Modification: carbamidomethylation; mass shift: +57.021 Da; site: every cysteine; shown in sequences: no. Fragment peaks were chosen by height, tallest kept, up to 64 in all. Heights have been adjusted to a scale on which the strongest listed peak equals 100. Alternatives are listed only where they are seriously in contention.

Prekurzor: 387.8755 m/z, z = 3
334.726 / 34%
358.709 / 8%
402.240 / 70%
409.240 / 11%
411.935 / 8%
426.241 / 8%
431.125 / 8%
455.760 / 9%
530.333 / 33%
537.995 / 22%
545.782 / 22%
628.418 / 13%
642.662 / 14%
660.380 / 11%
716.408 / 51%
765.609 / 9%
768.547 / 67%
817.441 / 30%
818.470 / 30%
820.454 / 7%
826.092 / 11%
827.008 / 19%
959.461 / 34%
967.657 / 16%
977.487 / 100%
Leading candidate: ALCTGEKGVGR[Methyl] (70%); ALCTGEK[Methyl]GVGR (15%)
Localization is not certain.
Observed mass: 1160.605 Da
Matched peaks (best match):
334.726 / 34% none
358.709 / 8% y7++
402.240 / 70% y4
409.240 / 11% none
411.935 / 8% none
426.241 / 8% none
431.125 / 8% none
455.760 / 9% none
530.333 / 33% y5
537.995 / 22% none
545.782 / 22% y10++
628.418 / 13% none
642.662 / 14% none
660.380 / 11% none
716.408 / 51% y7
765.609 / 9% none
768.547 / 67% none
817.441 / 30% y8
818.470 / 30% none
820.454 / 7% none
826.092 / 11% none
827.008 / 19% none
959.461 / 34% y9-H2O
967.657 / 16% none
977.487 / 100% y9

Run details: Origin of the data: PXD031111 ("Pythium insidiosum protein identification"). The sample originates from Pythium sp. PV So7. The sample: strain: Pi-S; material: cell-free culture filtrate; medium: Sabouraud dextrose broth; time: 7 days; treatment: 37 °C (body temperature). Protease: trypsin. The spectra were recorded on Bruker Daltonics micrOTOF series.